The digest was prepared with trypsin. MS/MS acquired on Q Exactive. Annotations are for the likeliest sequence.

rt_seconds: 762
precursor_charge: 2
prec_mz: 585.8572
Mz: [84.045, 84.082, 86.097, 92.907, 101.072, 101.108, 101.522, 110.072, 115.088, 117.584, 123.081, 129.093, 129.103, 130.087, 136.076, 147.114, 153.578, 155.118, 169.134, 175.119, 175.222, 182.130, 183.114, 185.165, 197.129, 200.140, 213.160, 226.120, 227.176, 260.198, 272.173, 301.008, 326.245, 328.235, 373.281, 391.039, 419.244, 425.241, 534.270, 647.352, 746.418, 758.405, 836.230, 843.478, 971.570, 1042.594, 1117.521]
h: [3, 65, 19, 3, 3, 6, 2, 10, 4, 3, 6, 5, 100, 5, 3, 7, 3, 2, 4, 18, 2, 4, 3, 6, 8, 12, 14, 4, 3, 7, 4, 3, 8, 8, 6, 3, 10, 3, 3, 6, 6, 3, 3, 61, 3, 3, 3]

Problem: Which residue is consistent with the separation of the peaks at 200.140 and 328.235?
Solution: gap=128.095; residue=lysine (K); residue mass=128.095

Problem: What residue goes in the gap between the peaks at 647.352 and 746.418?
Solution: It works out to 99.066, which fits valine (V) (residue mass 99.068).

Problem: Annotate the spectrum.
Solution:
ion	m/z
y1 +R	175.119
y3 +MI	419.244
y4 +D	534.270
y5 +I	647.352
y6 +V	746.418
y7 +P	843.478
y8 +K	971.570
y9 +A	1042.594
b2 +KA	200.140
b3 +K	328.235
b2-H2O	182.130
b2-NH3	183.114
a1	101.108
internal PVID	425.241
imm. K-NH3	84.082
imm. L/I	86.097

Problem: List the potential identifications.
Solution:
- KAKPVIDMIR - high

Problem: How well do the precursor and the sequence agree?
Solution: Referenced to the computed m/z of 585.8550, the error is +3.8 ppm.

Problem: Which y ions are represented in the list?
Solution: y1, y3, y4, y5, y6, y7, y8 and y9.